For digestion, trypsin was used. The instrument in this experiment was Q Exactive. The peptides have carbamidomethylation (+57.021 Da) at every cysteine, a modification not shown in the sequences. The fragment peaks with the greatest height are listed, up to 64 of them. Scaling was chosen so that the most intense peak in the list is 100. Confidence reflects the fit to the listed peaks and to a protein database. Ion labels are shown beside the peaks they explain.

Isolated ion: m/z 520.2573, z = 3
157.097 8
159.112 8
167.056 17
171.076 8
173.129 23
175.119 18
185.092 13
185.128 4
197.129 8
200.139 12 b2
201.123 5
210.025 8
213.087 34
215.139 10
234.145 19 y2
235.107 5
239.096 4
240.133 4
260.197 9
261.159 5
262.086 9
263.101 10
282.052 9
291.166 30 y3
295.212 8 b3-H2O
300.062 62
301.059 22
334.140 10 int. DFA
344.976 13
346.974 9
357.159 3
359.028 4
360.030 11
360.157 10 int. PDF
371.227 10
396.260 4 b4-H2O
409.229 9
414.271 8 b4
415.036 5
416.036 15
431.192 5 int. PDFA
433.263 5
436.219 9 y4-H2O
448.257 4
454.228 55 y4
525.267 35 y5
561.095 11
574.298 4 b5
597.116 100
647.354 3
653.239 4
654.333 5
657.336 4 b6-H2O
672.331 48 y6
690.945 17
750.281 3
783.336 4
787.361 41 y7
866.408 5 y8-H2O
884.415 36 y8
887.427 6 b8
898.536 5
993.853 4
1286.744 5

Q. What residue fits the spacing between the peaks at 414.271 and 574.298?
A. The gap comes to 160.027. The residue that fits is cysteine (C) with carbamidomethylation, residue mass 160.031.

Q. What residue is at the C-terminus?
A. The residue is lysine (K).

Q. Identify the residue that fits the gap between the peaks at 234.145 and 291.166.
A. Gap: 57.021 | Match: glycine (G) | Residue mass: 57.021

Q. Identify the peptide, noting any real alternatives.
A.
* AKLTCTPDFAYGSK [0.99]